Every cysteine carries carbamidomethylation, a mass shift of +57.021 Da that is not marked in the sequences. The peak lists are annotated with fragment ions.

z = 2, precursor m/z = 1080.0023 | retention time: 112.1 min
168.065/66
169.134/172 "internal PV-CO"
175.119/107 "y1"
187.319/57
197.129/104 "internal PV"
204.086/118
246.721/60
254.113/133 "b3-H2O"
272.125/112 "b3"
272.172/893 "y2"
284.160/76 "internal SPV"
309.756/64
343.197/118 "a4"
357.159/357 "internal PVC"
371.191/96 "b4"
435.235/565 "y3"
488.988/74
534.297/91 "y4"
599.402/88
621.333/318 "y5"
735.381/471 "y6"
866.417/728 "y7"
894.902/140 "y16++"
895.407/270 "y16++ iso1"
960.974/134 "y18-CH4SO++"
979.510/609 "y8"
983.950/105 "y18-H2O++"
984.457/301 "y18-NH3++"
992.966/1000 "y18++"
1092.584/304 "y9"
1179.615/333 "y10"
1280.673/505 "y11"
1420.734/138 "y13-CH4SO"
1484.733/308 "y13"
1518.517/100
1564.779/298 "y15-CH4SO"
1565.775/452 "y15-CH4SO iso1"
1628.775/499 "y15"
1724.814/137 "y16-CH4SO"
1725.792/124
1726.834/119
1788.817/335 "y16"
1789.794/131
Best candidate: SSPVCGSGM(+15.99)TSLLMNSVYPR [almost certain]
Calculated mass: 2157.9857 Da
Mass error: +2.0 ppm
Matched intensity: 91%
Bond coverage: 16 of 19
Species: Homo sapiens
Residues the ladder does not order: G6-S7, G8-M9

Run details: The sample is from Homo sapiens. Experimental condition: strain: OVCAR433; material: exosomes from cell culture; health: epithelial ovarian cancer; method: Q Exactive LC-MS/MS. The sample was digested using trypsin. Precursors were fragmented using HCD.